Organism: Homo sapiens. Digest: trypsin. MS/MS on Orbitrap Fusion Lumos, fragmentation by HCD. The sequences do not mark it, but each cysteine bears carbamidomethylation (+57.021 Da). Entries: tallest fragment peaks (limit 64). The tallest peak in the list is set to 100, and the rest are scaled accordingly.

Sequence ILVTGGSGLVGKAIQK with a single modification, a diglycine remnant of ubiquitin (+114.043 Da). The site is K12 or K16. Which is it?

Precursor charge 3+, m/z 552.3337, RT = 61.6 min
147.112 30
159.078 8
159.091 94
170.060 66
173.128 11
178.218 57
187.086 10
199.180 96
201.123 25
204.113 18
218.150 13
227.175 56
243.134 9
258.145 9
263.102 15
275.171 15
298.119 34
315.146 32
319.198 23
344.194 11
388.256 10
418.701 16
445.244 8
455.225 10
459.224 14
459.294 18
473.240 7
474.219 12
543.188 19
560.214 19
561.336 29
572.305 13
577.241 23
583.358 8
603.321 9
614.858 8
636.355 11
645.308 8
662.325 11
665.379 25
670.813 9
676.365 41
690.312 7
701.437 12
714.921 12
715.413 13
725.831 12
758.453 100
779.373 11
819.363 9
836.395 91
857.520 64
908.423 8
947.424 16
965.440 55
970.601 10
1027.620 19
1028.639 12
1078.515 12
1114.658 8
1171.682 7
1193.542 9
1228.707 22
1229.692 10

The observation of y1 at 147.112, y2 at 275.171 and y4 at 459.294 is consistent with K12 and inconsistent with K16. Site: K12. Peptide: ILVTGGSGLVGK(gg)AIQK.

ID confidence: confident
What each peak is:
* 758.453 = y6
* 199.180 = a2
* 857.520 = y7
* 227.175 = b2
* 147.112 = y1
* 665.379 = y13^2+
* 1228.707 = y12
* 1027.620 = y9
* 459.294 = y4
* 275.171 = y2
* 714.921 = y14^2+
* 701.437 = y5
* 388.256 = y3
* 970.601 = y8
* 258.145 = y2-NH3
* 1114.658 = y10
* 614.858 = y12^2+
* 1171.682 = y11